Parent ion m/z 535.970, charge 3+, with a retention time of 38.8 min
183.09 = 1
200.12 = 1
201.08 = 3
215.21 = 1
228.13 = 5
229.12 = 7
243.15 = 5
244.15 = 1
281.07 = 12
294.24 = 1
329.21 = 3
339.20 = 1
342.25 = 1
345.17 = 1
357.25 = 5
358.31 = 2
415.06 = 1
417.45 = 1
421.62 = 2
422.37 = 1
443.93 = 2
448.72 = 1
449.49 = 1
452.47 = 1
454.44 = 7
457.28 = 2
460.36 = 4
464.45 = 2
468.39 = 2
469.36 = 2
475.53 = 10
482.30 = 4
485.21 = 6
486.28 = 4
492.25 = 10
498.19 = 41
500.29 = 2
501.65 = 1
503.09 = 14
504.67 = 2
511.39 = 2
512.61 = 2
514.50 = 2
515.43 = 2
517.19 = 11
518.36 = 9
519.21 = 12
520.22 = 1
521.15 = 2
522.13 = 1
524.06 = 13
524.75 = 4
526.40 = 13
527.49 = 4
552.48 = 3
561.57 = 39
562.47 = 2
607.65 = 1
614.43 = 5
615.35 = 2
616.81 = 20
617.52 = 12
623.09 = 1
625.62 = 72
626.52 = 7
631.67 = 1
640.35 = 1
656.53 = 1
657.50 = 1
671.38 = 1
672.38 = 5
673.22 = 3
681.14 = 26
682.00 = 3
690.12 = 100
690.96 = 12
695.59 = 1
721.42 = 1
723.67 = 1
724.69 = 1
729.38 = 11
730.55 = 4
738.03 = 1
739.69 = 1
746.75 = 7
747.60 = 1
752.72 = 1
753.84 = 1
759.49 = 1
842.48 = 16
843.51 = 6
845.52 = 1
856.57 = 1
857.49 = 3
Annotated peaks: 482.30 = y4 | 475.53 = y8^2 | 561.57 = y10^2 +GD | 625.62 = y11^2 +Q | 690.12 = y12^2 +E | 498.19 = y13^3 +L | 517.19 = y14^3 +G | 228.13 = b3 +GGL | 357.25 = b4 +E | 485.21 = b5 +Q | 681.14 = y12-18^2 | 524.06 = y9-18^2 or b6-18 | 616.81 = y11-17^2 or y11-18^2
Potential peptides:
- GGLEQGDIIIKHPTK (secure, 99%)
Modified residues: none
Molecular formula: C71H120N20O22
Calculated monoisotopic mass: 1604.8886 Da
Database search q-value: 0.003

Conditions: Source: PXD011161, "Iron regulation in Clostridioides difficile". Source species: Clostridioides difficile 050-P50-2011. The sample: material: cells (cytoplasmic proteome); genotype: wild type; treatment: low iron; dose: 0.2 µM iron; time: exponential growth phase; medium: Clostridium difficile minimal medium (CDMM). Proteins were cut into peptides with trypsin. MS/MS on LTQ Orbitrap Elite, fragmentation by CID. Expect fragment mass errors of up to 0.5 m/z.